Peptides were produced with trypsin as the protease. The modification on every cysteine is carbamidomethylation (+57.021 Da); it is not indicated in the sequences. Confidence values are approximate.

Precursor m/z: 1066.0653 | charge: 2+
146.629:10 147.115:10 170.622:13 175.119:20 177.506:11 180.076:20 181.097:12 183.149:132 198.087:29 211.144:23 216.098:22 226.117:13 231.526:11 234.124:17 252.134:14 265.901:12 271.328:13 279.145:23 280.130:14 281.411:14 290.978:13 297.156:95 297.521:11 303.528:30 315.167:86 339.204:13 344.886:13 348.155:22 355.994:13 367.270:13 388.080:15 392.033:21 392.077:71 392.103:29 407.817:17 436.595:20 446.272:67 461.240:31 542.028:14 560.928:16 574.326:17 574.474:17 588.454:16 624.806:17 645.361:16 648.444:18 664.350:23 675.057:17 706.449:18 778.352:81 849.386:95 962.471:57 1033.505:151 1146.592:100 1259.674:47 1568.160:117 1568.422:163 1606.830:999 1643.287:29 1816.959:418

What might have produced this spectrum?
{"QSVPIPSYLIAIACGDLASR": 0.99}

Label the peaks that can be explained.
1606.830 y15 | 1816.959 y17 | 1033.505 y10 | 183.149 int PI-28 | 1146.592 y11 | 849.386 y8 | 297.156 b3-18 | 315.167 b3 | 778.352 y7 | 446.272 y4 | 962.471 y9 | 1259.674 y12 | 461.240 int IPSY | 198.087 b2-18 | 211.144 int PI | 216.098 b2 | 348.155 int PSY | 175.119 y1 | 574.326 int PSYLI | 645.361 int PSYLIA

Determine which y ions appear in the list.
y1, y4, y7, y8, y9, y10, y11, y12, y15 and y17.

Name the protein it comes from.
Leukotriene A4 hydrolase (M01 family) (G4M023), residues 192 to 211.

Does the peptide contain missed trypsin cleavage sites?
No site was missed.